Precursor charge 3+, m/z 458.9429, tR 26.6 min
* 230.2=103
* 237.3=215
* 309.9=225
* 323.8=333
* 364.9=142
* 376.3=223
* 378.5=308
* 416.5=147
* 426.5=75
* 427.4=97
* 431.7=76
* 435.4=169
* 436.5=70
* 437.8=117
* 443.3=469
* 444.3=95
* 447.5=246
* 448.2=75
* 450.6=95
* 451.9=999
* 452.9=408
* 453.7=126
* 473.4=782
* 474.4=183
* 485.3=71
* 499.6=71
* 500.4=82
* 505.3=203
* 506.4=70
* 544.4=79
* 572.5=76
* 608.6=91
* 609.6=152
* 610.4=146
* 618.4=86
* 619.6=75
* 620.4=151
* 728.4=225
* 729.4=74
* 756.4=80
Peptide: (tmt)-LYLHENK(tmt) (confidence 0.65) / (tmt)-WQNVLEK(tmt) (confidence 0.10)
Peak assignments under the best match:
376.3: y1
378.5: y4^2 or b4^2
435.4: y5^2
443.3: b5^2
500.4: b6^2
756.4: y4 or b4

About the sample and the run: The sample is from Homo sapiens. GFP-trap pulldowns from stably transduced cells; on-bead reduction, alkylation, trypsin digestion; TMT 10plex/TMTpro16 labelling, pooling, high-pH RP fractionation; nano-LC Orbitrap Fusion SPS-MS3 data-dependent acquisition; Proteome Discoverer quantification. Digested with trypsin. Tandem mass spectra were obtained by CID. Expect fragment mass errors of up to 0.5 m/z.